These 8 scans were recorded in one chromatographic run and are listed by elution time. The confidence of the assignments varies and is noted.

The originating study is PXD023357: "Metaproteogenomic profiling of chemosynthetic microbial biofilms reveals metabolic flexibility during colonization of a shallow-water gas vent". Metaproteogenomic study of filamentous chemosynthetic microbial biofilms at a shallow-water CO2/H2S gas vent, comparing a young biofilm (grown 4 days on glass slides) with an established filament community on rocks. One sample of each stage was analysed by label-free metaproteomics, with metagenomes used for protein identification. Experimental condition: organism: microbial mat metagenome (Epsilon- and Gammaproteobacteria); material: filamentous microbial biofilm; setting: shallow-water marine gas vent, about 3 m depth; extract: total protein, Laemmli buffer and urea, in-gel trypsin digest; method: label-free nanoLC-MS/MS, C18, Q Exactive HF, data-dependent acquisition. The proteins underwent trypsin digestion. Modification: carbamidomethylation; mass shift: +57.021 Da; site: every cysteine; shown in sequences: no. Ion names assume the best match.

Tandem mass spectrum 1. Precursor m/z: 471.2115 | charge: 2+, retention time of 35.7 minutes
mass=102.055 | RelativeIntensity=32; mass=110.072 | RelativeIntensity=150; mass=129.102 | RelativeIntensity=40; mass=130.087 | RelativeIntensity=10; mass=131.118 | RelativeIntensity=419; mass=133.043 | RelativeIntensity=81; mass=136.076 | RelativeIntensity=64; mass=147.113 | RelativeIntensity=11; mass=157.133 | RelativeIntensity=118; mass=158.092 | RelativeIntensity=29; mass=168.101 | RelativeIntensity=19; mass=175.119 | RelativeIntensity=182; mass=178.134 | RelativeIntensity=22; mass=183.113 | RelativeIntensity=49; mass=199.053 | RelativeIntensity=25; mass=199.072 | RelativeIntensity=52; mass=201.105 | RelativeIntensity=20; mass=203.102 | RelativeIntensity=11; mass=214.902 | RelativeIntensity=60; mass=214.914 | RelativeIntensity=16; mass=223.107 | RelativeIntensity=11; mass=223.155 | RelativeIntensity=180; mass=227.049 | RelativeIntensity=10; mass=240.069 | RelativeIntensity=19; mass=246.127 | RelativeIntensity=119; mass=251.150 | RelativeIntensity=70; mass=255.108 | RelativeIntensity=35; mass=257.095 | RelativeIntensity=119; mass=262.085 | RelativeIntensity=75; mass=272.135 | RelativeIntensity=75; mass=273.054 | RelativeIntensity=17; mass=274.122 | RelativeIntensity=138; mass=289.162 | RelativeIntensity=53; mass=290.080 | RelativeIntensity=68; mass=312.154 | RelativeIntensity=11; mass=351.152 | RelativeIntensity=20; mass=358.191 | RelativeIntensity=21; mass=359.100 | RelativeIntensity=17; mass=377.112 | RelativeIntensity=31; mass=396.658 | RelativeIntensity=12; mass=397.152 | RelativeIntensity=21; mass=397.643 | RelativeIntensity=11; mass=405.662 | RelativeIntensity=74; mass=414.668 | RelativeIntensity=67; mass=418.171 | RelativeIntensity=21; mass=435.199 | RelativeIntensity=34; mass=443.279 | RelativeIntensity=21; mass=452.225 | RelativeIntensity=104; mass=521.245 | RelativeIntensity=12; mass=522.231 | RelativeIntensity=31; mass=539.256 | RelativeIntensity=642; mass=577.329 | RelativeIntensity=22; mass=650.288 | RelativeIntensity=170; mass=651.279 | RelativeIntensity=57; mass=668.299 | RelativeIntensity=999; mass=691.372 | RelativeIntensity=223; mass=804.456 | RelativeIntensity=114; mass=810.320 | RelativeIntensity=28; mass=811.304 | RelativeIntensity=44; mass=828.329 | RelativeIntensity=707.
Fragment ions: 175.119 = y1 +R, 289.162 = y2 +N, 452.225 = y3 +Y, 539.256 = y4 +S, 668.299 = y5 +E, 828.329 = y6 +C, 414.668 = y6(2+), 274.122 = b2 +LC, 158.092 = y1-NH3, 272.135 = y2-NH3, 435.199 = y3-NH3, 521.245 = y4-H2O, 522.231 = y4-NH3, 650.288 = y5-H2O, 651.279 = y5-NH3, 810.320 = y6-H2O, 811.304 = y6-NH3, 405.662 = y6-H2O(2+), 246.127 = a2, 262.085 = CE-CO internal, 290.080 = CE internal, 359.100 = CES-H2O internal, 377.112 = CES internal, 102.055 = Imm-E, 133.043 = Imm-C(cam), 136.076 = Imm-Y
Leading candidate: LCESYNR
Assignment confidence: 0.98
Molecular formula: C38H60N12O14S
Monoisotopic mass: 940.4073 Da
Order taken from the database: none

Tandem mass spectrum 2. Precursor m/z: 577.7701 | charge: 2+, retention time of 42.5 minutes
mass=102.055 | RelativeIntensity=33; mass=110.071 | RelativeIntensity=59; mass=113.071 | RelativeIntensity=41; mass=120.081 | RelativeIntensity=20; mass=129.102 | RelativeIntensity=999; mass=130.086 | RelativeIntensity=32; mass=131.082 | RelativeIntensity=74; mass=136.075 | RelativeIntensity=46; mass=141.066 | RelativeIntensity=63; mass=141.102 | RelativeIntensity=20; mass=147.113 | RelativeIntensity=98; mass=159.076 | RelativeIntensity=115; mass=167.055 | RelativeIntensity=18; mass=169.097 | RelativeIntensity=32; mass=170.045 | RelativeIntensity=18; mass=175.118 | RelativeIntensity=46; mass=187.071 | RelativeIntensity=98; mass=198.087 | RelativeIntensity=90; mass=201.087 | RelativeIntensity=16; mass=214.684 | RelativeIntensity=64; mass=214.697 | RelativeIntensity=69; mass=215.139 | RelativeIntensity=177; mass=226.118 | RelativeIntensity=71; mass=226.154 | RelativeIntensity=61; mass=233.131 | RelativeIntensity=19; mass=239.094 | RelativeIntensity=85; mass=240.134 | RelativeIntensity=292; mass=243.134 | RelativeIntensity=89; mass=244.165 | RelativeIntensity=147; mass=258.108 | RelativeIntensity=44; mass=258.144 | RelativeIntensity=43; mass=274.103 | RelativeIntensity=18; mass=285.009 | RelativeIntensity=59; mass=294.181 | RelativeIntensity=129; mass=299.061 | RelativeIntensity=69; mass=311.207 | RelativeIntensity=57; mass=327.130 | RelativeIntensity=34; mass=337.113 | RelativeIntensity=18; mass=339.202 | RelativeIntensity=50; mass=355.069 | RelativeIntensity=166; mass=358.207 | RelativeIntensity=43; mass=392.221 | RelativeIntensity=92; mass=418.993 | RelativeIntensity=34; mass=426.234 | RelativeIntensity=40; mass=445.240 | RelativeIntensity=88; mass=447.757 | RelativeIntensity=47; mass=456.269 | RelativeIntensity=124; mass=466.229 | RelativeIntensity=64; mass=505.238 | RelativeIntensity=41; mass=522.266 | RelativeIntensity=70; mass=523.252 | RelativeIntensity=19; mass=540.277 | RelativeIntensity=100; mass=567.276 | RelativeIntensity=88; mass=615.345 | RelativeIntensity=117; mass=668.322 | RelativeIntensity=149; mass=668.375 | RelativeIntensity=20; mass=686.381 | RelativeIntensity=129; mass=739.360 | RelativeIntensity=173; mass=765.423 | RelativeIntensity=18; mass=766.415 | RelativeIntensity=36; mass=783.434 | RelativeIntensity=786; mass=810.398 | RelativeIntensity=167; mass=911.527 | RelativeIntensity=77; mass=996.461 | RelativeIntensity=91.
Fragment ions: 147.113 = y1 +K, 294.181 = y2 +F, 466.229 = y4 +GD, 567.276 = y5 +T, 739.360 = y7 +TA, 810.398 = y8 +A, 996.461 = y10 +GE, 159.076 = b2 +GT, 129.102 = y1-H2O, 130.086 = y1-NH3, 141.066 = b2-H2O, 198.087 = b3-H2O, 327.130 = b4-H2O, 131.082 = a2, 102.055 = Imm-E, 120.081 = Imm-F
Leading candidate: GTGEATATGDFK
Assignment confidence: 0.95
Molecular formula: C48H75N13O20
Monoisotopic mass: 1153.5251 Da
Order taken from the database: G1-T2, G3-E4, T6-A7, G9-D10
Further peaks fit a co-eluting peptide: IEKPAGISNPK (2+), giving 243.134 = b2, 244.165 = y2, 358.207 = y3, 445.240 = y4, 615.345 = y6, 686.381 = y7, 783.434 = y8, 911.527 = y9

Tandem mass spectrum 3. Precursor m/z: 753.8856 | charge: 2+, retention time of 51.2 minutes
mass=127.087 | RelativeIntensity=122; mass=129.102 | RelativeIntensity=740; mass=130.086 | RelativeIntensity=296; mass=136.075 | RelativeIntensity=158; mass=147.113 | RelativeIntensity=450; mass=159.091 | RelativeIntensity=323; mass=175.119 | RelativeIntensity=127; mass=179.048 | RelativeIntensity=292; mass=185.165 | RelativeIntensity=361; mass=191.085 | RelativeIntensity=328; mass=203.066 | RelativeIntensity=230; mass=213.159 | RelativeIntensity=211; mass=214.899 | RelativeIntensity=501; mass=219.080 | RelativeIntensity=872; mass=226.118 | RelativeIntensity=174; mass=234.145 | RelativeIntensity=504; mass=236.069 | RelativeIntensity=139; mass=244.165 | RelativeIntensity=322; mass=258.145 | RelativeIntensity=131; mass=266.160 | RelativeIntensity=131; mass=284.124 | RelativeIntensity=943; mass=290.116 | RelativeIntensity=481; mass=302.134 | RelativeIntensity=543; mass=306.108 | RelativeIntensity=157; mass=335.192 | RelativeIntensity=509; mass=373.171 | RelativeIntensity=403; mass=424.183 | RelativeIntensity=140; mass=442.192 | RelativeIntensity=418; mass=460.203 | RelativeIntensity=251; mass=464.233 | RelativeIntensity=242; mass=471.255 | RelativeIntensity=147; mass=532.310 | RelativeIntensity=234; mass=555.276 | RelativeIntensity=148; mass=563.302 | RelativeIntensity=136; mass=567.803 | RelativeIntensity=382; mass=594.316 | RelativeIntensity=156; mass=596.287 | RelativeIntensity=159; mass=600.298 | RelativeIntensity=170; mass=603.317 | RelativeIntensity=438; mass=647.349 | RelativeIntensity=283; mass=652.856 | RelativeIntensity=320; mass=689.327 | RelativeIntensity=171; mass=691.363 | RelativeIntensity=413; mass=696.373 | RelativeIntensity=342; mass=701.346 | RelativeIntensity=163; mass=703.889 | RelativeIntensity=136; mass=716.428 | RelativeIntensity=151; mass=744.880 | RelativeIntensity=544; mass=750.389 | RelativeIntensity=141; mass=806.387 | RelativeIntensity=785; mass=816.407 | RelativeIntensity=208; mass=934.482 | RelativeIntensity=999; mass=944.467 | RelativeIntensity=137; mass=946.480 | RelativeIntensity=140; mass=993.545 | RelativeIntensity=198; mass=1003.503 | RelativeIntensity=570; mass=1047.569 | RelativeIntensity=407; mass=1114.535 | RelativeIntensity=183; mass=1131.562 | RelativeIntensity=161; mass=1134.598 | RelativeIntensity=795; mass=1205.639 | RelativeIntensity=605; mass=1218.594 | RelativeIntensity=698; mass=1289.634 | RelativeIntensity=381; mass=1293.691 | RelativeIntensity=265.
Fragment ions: 147.113 = y1 +K, 234.145 = y2 +S, 335.192 = y3 +T, 464.233 = y4 +E, 563.302 = y5 +V, 691.363 = y7 +GA, 806.387 = y8 +D, 934.482 = y9 +K, 1047.569 = y10 +L, 1134.598 = y11 +S, 567.803 = y11(2+), 652.856 = y13(2+) +IG, 696.373 = y14(2+) +S, 203.066 = b2 +DS, 373.171 = b4 +IG, 460.203 = b5 +S, 816.407 = b8 +LKD, 944.467 = b10 +GA, 129.102 = y1-H2O, 130.086 = y1-NH3, 442.192 = b5-H2O, 555.276 = b6-H2O, 744.880 = precursor-H2O(2+), 258.145 = SIG internal
Leading candidate: DSIGSLKDGAVETSK
Assignment confidence: 0.95
Molecular formula: C62H107N17O26
Monoisotopic mass: 1505.7573 Da
Order taken from the database: I3-G4, G9-A10

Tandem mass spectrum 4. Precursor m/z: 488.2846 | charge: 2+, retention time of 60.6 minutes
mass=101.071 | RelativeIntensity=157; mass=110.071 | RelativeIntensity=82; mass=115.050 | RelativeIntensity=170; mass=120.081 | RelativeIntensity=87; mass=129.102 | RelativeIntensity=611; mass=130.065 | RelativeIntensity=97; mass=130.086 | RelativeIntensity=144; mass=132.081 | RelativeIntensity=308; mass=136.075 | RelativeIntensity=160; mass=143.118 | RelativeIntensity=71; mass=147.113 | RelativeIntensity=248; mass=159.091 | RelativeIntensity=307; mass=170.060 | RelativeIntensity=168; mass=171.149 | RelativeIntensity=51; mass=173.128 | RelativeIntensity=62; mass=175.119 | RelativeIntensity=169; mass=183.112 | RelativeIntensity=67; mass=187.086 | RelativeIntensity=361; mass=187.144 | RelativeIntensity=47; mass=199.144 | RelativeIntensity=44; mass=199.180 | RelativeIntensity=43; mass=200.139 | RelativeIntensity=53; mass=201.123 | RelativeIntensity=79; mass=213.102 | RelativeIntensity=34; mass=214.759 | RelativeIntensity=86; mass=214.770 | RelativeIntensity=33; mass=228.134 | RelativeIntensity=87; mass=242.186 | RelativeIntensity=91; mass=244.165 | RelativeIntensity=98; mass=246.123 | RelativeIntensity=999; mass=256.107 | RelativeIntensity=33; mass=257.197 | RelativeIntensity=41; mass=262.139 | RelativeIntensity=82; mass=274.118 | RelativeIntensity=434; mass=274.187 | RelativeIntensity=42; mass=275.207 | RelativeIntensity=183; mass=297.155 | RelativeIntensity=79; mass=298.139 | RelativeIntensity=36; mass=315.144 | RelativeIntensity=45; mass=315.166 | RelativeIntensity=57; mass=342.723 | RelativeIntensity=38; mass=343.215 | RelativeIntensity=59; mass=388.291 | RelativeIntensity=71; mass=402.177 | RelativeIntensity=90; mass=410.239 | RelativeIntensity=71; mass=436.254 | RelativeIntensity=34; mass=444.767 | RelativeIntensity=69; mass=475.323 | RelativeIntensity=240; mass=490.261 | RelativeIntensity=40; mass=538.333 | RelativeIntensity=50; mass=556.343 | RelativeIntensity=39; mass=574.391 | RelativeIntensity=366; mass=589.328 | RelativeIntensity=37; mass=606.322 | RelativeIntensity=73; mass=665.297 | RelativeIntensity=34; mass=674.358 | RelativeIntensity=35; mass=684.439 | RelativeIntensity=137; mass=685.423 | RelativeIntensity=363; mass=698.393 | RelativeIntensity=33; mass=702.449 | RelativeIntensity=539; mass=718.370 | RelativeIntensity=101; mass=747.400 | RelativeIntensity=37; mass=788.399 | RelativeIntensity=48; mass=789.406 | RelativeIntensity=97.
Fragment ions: 147.113 = y1 +K, 475.323 = y4 +KIS, 574.391 = y5 +V, 702.449 = y6 +Q, 444.767 = y7(2+) +W, 274.118 = b2 +SW, 402.177 = b3 +Q, 129.102 = y1-H2O, 130.086 = y1-NH3, 684.439 = y6-H2O, 685.423 = y6-NH3, 342.723 = y6-H2O(2+), 343.215 = y6-NH3(2+), 436.254 = y7-NH3(2+), 256.107 = b2-H2O, 246.123 = a2, 173.128 = IS-CO internal, 183.112 = IS-H2O internal, 200.139 = QV-CO internal, 201.123 = IS internal, 228.134 = QV internal, 242.186 = KI internal, 315.144 = WQ internal, 101.071 = Imm-Q, 159.091 = Imm-W
Leading candidate: SWQVKISK
Assignment confidence: 0.85
Also possible: anything else (prob. 0.15)
Molecular formula: C45H74N12O12
Monoisotopic mass: 974.5549 Da
Order taken from the database: K5-S7

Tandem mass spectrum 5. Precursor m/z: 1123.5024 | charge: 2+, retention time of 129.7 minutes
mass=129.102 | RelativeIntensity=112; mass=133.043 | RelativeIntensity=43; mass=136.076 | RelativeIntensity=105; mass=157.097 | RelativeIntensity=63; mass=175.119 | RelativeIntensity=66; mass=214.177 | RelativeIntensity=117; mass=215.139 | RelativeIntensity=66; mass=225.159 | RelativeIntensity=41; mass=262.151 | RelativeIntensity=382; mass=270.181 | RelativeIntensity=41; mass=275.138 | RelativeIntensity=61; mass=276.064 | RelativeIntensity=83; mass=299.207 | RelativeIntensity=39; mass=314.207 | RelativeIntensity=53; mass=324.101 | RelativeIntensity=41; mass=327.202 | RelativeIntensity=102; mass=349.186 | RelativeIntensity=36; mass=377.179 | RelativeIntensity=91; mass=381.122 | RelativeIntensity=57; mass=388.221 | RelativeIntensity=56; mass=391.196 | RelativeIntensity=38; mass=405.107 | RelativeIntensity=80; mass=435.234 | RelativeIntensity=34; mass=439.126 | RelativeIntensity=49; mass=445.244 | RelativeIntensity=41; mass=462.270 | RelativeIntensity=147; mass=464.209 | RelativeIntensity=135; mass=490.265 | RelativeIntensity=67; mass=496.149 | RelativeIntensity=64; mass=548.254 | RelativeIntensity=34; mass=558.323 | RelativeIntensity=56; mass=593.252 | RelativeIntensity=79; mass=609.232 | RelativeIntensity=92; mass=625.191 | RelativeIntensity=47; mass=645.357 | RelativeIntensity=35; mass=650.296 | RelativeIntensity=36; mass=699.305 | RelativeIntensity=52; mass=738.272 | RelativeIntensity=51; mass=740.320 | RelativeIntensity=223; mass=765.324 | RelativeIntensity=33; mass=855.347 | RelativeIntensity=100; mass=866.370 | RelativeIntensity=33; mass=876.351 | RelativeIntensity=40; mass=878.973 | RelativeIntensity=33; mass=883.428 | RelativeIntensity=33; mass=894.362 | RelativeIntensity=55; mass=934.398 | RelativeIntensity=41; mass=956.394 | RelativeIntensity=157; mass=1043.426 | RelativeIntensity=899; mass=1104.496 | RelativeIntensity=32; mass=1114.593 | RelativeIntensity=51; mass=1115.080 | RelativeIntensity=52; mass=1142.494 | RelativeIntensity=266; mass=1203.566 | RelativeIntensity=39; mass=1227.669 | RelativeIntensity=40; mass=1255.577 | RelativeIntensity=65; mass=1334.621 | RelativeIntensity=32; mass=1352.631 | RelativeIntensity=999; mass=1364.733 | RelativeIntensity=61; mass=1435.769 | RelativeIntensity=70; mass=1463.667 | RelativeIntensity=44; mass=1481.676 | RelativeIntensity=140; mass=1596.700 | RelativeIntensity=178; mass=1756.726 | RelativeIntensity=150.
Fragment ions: nothing assigned
Leading candidate: unknown

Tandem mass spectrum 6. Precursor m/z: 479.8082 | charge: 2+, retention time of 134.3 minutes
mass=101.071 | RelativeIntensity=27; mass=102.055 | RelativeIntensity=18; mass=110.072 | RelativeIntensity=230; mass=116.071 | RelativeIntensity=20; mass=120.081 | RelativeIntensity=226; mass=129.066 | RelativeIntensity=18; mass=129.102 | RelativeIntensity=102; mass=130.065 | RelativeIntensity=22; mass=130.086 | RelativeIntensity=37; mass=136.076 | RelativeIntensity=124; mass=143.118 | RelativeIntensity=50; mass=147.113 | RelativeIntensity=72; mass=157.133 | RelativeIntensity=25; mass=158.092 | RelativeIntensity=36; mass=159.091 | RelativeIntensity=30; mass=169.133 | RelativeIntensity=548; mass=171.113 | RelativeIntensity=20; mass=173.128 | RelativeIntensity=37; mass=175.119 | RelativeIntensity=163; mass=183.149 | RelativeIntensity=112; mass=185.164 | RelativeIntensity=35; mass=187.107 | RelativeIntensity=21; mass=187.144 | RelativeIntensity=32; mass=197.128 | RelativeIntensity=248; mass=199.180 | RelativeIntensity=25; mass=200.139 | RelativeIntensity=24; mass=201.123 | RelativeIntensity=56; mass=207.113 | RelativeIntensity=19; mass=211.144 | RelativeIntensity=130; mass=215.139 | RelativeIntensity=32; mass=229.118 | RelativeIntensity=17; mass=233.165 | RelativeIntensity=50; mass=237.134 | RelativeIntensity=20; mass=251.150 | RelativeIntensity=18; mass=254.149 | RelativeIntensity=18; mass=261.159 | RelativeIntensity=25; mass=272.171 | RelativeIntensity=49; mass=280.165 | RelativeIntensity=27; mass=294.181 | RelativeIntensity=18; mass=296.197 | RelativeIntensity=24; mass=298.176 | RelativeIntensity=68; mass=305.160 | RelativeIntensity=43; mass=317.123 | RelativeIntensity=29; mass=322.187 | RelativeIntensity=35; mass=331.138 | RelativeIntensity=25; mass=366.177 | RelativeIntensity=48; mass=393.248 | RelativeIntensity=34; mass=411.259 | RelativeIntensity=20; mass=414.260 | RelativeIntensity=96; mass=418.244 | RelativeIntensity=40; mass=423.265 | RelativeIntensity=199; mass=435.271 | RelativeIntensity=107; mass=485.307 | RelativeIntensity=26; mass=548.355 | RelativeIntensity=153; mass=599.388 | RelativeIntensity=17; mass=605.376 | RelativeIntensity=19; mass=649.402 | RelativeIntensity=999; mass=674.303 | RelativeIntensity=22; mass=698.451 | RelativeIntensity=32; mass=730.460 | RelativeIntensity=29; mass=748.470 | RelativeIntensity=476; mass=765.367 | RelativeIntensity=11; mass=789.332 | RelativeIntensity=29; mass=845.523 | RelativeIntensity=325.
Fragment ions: 175.119 = y1 +R, 322.187 = y2 +F, 435.271 = y3 +L, 548.355 = y4 +I, 649.402 = y5 +T, 748.470 = y6 +V, 845.523 = y7 +P, 423.265 = y7(2+), 211.144 = b2 +IP, 411.259 = b4 +VT, 158.092 = y1-NH3, 305.160 = y2-NH3, 418.244 = y3-NH3, 730.460 = y6-H2O, 414.260 = y7-H2O(2+), 393.248 = b4-H2O, 183.149 = a2, 169.133 = PV-CO internal, 173.128 = VT-CO internal, 187.144 = TI-CO internal, 197.128 = PV internal, 201.123 = VT internal, 215.139 = TI internal, 233.165 = LF-CO internal, 261.159 = LF internal, 280.165 = PVT-H2O internal, 298.176 = PVT internal, 120.081 = Imm-F
Leading candidate: IPVTILFR
Assignment confidence: 0.99
Molecular formula: C47H79N11O10
Monoisotopic mass: 957.6011 Da
Order taken from the database: none

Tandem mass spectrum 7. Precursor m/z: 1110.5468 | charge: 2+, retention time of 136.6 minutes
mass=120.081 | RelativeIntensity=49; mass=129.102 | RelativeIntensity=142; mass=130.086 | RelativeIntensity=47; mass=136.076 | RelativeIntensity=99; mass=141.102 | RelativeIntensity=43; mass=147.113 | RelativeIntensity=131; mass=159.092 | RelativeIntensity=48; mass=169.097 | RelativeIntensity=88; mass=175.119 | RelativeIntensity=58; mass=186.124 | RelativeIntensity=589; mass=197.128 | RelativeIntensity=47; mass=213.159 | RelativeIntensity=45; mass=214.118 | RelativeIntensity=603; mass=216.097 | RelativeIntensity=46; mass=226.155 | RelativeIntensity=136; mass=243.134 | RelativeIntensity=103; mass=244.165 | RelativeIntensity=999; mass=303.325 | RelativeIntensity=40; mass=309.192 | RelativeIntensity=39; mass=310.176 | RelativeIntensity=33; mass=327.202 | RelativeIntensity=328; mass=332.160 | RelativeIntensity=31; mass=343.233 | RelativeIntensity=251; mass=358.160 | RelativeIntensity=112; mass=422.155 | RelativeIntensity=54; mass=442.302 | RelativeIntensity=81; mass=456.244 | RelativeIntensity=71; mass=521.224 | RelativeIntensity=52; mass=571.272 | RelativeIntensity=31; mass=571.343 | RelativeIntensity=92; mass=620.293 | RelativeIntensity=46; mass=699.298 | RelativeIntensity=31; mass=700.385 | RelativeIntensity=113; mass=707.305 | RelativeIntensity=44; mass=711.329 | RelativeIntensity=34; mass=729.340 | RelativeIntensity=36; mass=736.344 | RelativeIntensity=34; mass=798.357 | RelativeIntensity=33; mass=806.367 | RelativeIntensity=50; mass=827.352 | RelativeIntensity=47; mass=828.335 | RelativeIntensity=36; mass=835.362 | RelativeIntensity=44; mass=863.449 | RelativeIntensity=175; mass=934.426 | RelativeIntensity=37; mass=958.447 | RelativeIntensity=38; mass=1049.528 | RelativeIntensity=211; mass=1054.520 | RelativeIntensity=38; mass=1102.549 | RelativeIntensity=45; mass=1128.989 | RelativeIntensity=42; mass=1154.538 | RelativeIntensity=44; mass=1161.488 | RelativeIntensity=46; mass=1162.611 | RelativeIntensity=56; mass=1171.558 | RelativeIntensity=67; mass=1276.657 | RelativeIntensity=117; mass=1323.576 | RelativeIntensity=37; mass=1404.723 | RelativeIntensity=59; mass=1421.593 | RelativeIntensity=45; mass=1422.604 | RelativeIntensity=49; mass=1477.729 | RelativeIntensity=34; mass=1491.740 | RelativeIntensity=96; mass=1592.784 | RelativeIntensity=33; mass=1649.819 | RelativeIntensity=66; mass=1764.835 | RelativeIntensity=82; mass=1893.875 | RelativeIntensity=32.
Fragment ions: nothing assigned
Leading candidate: no confident match

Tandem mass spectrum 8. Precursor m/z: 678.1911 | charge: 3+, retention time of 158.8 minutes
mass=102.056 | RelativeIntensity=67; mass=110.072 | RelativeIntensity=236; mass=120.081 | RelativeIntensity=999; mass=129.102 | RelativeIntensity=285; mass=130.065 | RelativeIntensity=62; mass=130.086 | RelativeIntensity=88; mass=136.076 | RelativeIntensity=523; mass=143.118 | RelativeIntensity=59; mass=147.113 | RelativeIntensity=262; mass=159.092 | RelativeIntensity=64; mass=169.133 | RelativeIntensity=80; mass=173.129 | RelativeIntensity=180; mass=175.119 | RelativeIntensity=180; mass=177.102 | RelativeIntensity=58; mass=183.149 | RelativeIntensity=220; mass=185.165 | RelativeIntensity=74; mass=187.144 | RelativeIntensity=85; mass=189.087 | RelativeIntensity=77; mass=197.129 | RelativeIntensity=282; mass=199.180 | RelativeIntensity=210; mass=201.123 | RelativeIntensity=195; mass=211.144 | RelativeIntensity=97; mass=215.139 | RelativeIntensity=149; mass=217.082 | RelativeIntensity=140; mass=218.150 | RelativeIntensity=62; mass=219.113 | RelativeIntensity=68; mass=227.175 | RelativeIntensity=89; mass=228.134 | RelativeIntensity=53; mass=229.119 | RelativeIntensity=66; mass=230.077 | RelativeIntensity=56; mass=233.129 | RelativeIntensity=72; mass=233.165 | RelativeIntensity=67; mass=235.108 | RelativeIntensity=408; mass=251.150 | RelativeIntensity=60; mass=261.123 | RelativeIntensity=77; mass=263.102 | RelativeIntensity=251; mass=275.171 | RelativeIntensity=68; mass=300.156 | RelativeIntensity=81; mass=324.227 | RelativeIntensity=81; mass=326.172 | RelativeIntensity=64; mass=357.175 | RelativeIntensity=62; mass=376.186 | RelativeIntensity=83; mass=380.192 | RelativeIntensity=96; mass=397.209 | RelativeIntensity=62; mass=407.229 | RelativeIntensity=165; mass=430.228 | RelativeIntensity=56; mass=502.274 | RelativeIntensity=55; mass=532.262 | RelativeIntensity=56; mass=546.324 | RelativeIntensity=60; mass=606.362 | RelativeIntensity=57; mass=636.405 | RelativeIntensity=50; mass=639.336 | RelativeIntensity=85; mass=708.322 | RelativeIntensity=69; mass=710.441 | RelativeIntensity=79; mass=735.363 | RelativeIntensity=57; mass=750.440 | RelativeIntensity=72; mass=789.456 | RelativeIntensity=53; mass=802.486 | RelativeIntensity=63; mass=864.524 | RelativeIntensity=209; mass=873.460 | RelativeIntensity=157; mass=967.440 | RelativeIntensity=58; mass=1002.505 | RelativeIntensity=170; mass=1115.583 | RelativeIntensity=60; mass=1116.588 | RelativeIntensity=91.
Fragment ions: nothing assigned
Leading candidate: unknown